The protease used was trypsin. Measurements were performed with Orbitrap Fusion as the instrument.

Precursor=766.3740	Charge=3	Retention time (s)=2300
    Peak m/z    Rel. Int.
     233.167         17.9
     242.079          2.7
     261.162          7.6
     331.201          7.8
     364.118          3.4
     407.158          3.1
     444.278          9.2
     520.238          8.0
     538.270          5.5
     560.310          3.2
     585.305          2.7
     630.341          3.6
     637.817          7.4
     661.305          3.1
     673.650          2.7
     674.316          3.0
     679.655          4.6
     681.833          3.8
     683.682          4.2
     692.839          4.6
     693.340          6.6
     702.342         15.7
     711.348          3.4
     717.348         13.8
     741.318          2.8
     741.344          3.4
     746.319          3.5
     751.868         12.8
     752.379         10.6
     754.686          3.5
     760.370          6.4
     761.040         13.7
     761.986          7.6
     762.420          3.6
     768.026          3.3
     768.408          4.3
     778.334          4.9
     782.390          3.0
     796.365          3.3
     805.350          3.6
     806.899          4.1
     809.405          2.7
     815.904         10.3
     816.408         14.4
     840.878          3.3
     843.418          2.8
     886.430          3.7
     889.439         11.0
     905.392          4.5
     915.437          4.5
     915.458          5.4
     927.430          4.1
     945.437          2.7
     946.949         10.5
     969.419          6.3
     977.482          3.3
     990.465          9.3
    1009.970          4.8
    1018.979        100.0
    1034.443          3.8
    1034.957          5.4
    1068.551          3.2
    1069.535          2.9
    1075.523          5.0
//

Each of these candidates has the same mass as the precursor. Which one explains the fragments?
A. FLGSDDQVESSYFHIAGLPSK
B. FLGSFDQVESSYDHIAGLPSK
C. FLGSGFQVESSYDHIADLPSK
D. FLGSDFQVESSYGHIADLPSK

(D)

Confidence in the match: confident, 99%
Assigned peaks: 233.17 -> a2 | 261.16 -> b2 | 331.20 -> y3 | 407.16 -> internal GSDF | 444.28 -> y4 | 520.24 -> b5 | 585.31 -> y11-H2O++ | 630.34 -> y6 | 637.82 -> y12++ | 679.66 -> y19+++ | 693.34 -> y13-H2O++ | 702.34 -> y13++ | 717.35 -> y20+++ | 751.87 -> y14++ | 760.37 -> parent-H2O+++ | 778.33 -> b7-NH3 | 806.90 -> y15-H2O++ | 815.90 -> y15++ | 816.41 -> y15++ iso1 | 889.44 -> y16++ | 927.43 -> b17++ | 946.95 -> y17++ | 990.47 -> y18++ | 1009.97 -> y19-H2O++ | 1018.98 -> y19++ | 1075.52 -> y20++